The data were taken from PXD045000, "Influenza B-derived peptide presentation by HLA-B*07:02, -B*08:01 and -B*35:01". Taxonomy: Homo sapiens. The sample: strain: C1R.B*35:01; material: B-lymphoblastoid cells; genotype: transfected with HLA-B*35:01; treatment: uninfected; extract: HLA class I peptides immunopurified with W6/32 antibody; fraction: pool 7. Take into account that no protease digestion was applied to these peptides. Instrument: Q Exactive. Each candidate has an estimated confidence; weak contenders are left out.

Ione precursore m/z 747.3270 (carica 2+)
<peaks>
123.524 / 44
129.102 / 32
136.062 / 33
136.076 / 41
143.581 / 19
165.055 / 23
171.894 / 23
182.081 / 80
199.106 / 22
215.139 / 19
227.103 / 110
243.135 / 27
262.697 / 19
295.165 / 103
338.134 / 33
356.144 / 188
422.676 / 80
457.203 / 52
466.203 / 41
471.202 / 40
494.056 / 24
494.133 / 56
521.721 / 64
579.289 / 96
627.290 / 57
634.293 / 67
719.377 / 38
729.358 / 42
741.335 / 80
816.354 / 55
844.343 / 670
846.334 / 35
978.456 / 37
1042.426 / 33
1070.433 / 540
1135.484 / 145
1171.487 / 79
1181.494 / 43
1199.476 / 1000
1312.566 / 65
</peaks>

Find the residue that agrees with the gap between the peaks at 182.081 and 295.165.
The spacing of 113.084 matches leucine or isoleucine (L/I), whose residue mass is 113.084.

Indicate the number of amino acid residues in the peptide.
Peptide length = 12 residues.

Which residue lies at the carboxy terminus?
Y = tyrosine.

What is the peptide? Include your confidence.
M[+15.9949]PRPENCPEELY (confidence 0.99)

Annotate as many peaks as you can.
136.08: immonium Y
182.08: y1
199.11: int PE-CO
215.14: int EL-CO
227.10: int PE
243.14: int EL
295.17: y2
338.13: int PEE-H2O
356.14: int PEE
422.68: b7++
471.20: b8++
627.29: b5
741.34: b6
816.35: a7
844.34: b7
1070.43: b9
1135.48: b10-CH4SO
1171.49: a10
1199.48: b10
1312.57: b11

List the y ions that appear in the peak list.
y1 and y2.